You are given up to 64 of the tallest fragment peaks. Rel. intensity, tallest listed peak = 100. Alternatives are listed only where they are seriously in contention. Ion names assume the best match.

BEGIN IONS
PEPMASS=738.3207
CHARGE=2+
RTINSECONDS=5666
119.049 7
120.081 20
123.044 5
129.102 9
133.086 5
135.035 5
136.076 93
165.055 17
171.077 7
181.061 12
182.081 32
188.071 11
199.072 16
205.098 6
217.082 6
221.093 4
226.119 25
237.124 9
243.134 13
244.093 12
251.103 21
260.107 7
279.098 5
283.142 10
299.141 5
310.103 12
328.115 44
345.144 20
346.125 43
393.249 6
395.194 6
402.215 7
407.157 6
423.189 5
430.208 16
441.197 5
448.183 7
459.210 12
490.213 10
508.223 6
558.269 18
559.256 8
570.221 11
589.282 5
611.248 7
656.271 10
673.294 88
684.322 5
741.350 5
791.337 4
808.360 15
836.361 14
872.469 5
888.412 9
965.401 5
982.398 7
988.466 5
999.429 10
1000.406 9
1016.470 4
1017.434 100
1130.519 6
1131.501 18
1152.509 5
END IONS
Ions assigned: 182.081: y(1)+ +Y; 345.144: y(2)+ +Y; 1017.434: y(8)+; 1130.519: y(9)+ +L; 217.082: b(2)+ +ES; 346.125: b(3)+ +E; 459.210: b(4)+ +L; 684.322: b(6)+ +PQ; 741.350: b(7)+ +G; 888.412: b(8)+ +F; 1016.470: b(9)+ +Q; 1131.501: b(10)+ +D; 570.221: y(4)-H2O+; 1000.406: y(8)-NH3+; 199.072: b(2)-H2O+; 328.115: b(3)-H2O+; 441.197: b(4)-H2O+; 205.098: internal GF; 226.119: internal PQ; 243.134: internal EL; 244.093: internal QD; 251.103: internal DY-CO; 279.098: internal DY; 283.142: internal PQG; 407.157: internal QDY; 430.208: internal PQGF; 448.183: internal GFQD; 558.269: internal PQGFQ; 673.294: internal PQGFQD; 120.081: imm. F; 136.076: imm. Y
Shortlist:
1. ESELPQGFQDYY - 99%
Calculated monoisotopic mass: 1474.6252 Da; Precursor mass error: +1.1 ppm; Matched intensity: 73%; Bonds covered: 9 of 11; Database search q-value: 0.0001; Order not shown by the fragments: E1-S2, P5-Q6

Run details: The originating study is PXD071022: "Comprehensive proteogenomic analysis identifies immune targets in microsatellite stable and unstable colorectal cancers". The origin of the sample is Homo sapiens. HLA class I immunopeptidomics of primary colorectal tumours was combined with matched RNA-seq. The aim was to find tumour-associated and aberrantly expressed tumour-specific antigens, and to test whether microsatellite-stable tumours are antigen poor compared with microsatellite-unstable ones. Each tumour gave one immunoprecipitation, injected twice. Protease: none. The instrument used was Orbitrap Ascend.